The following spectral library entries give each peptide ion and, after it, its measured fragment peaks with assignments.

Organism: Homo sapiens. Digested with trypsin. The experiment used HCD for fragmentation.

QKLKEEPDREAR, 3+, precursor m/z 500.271
101.071	1	a1
129.102	17	?
175.119	2	y1
222.124	2	?
239.150	9	b2-H2O
240.134	7	b2-NH3
242.186	1	internal KL
246.156	8	y2
266.154	6	y4²⁺
335.208	2	?
353.218	3	b3-NH3
363.681	1	y6-NH3²⁺
370.245	1	b3
372.194	12	y6²⁺
427.710	1	y7-H2O²⁺
436.715	7	y7²⁺
457.585	3	y11³⁺
488.593	4	?
488.924	5	?
492.231	1	y8-H2O²⁺
493.928	1	?
494.268	53	prec-H2O³⁺
494.598	100	prec-NH3³⁺
556.772	1	y9-NH3²⁺
565.284	14	y9²⁺
618.323	2	b10-H2O²⁺
618.819	2	b10-NH3²⁺
621.826	25	y10²⁺
685.873	2	y11²⁺
739.399	1	b6-NH3
Confidence in the match: 0.99